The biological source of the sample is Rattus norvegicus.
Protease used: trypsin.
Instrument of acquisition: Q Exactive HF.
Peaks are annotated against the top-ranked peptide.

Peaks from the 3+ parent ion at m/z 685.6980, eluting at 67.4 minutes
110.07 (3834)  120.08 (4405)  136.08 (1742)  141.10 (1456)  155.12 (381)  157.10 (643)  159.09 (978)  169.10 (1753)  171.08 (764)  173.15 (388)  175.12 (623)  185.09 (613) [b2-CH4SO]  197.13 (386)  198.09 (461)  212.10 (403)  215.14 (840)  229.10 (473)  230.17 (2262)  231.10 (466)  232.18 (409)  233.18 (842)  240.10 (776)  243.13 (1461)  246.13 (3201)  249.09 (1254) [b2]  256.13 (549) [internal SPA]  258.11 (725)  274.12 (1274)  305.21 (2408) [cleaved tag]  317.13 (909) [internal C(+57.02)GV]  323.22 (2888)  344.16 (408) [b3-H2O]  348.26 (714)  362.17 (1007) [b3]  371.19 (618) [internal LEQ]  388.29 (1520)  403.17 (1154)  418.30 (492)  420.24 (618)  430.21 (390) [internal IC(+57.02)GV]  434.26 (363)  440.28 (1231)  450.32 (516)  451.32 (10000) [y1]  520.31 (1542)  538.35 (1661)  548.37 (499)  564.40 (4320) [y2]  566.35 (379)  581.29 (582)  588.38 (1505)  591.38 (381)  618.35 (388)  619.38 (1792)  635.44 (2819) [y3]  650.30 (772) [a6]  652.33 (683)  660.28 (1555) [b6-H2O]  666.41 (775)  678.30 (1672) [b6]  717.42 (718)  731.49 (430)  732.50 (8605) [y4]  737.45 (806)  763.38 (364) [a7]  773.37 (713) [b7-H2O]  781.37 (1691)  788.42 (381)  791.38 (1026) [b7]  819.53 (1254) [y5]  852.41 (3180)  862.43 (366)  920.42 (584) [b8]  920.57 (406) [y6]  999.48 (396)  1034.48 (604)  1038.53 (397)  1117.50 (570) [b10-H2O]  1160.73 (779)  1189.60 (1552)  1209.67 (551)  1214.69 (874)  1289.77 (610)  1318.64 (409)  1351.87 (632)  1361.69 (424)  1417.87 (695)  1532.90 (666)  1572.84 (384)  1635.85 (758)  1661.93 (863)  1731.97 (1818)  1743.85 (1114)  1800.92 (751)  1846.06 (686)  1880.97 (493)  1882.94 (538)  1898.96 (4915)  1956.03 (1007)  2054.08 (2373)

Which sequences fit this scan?
M(+15.99)TIC(+57.02)GVLEQSTSPALK(+304.21)
Reliability: confident
Also possible: none in contention

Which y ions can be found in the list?
y1, y2, y3, y4, y5 and y6.

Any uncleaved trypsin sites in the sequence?
Count: 0.

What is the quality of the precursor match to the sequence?
Since the calculated m/z is 685.6977, the error works out to +0.4 ppm.